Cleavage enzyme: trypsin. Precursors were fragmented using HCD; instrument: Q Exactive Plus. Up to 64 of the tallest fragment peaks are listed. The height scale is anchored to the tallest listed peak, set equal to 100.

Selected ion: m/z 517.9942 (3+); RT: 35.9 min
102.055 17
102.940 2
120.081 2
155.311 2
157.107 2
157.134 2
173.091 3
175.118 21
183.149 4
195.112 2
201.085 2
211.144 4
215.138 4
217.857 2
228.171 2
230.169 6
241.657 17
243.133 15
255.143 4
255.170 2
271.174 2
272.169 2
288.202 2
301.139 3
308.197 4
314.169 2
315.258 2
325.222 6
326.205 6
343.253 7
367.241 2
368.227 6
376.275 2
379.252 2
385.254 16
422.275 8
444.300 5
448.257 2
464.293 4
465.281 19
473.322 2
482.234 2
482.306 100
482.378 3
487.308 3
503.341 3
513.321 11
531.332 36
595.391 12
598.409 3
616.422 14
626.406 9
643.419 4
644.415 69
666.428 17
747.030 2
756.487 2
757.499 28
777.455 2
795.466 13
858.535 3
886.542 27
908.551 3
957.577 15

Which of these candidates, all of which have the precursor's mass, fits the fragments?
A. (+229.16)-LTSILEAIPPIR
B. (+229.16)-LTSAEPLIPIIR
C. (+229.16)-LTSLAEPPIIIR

It is A, (+229.16)-LTSILEAIPPIR. The number of matched b and y ions is 16 for A, 5 for B and 7 for C.

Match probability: 0.99
Labelled peaks:
482.306	y4
644.415	b4
531.332	b3
757.499	b5
886.542	b6
175.118	y1
465.281	y4-NH3
241.657	y4²⁺
102.055	imm. E
666.428	y6
385.254	y3
957.577	b7
243.133	internal-LE
616.422	a4
795.466	y7
595.391	y5
513.321	b3-H2O
626.406	b4-H2O
343.253	b1
230.169	whole tag
368.227	y3-NH3
444.300	b2
464.293	y4-H2O
183.149	internal-IP-CO
211.144	internal-IP
215.138	internal-LE-CO
308.197	internal-IPP
503.341	a3
908.551	y8
173.091	internal-EA-CO
315.258	a1
271.174	y2-NH3
195.112	internal-PP
314.169	internal-LEA
288.202	y2
201.085	internal-EA
777.455	y7-H2O
367.241	y3-H2O
157.107	y1-H2O